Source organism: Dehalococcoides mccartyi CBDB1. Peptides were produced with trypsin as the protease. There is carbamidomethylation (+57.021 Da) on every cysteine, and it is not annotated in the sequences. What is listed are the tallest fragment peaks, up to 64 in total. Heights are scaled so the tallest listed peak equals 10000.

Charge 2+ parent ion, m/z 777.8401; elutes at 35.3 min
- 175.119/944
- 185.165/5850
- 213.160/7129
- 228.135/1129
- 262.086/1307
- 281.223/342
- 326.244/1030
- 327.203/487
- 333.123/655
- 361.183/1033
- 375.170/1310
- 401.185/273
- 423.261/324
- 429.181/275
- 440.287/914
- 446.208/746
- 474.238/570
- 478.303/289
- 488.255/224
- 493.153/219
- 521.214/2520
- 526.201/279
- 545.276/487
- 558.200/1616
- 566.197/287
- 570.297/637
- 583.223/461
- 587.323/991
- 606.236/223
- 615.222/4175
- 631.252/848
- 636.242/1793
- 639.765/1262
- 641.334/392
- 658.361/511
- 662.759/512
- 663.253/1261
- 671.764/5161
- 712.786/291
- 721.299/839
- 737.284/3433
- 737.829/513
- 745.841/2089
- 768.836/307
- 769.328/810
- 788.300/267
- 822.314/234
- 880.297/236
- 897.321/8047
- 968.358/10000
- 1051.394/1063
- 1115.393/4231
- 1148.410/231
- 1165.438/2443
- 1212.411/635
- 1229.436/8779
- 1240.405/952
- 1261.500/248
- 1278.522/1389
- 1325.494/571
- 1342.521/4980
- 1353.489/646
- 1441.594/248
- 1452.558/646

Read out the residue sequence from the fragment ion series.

Precursor (2+) at m/z 777.8401: neutral mass 1553.666 Da.

Reading from the C-terminal end, the y series starts at water plus a proton (19.018):
y1 175.119: +156.101 = R
y? 361.183: +186.064 = maybe W, or A + D, or E + G; order not shown
y? 521.214: +160.031 = C(+57.02)
y? 636.242: +115.028 = D
y? 737.284: +101.042 = T
y? 897.321: +160.037 = C(+57.02)
y? 968.358: +71.037 = A
y? 1115.393: +147.035 = M(+15.99)
y? 1229.436: +114.043 = N
y? 1342.521: +113.085 = L/I
y? 1441.594: +99.073 = V
Remainder from the last y ion to MH+: 113.08 = L/I

b ions read from the N-terminal end; the starting point is a proton (1.007):
b2 213.160: +212.153 = maybe L/I + V; order not shown
b3 326.244: +113.084 = L/I
b4 440.287: +114.043 = N
b5 587.323: +147.036 = M(+15.99)
b6 658.361: +71.038 = A

So far the sequence reads LVLNM[Oxidation]ACTDC{186.064}R, with masses in place of the unread parts. L stands for leucine or isoleucine, which have the same mass.

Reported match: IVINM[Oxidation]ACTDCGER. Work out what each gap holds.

Gap 186.064 -> GE (186.064)
Its calculated mass is 1553.664 Da, and the precursor gives 1553.666.

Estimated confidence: secure
Matched peaks: y1 (175.12), a2 (185.17), b2 (213.16), internal-IN (228.14), internal-NM[Oxidation] (262.09), b3 (326.24), internal-VIN (327.20), internal-NM[Oxidation]A (333.12), y3 (361.18), internal-INM[Oxidation] (375.17), b4-NH3 (423.26), b4 (440.29), internal-INM[Oxidation]A (446.21), internal-VINM[Oxidation] (474.24), internal-NM[Oxidation]AC (493.15), y4 (521.21), y9-CH4SO++ (526.20), y9++ (558.20), b5-NH3 (570.30), y10-CH4SO++ (583.22), b5 (587.32), y10++ (615.22), y5 (636.24), y11-CH4SO++ (639.77), b6-NH3 (641.33), b6 (658.36), y11-H2O++ (662.76), y11-NH3++ (663.25), y11++ (671.76), y12-NH3++ (712.79), y12++ (721.30), y6 (737.28), precursor-CH4SO++ (745.84), precursor-H2O++ (768.84), precursor-NH3++ (769.33), y7-NH3 (880.30), y7 (897.32), y8 (968.36), y9-CH4SO (1051.39), y9 (1115.39), y10-CH4SO (1165.44), y10-NH3 (1212.41), y10 (1229.44), y11-CH4SO (1278.52), y11-NH3 (1325.49), y11 (1342.52), y12 (1441.59)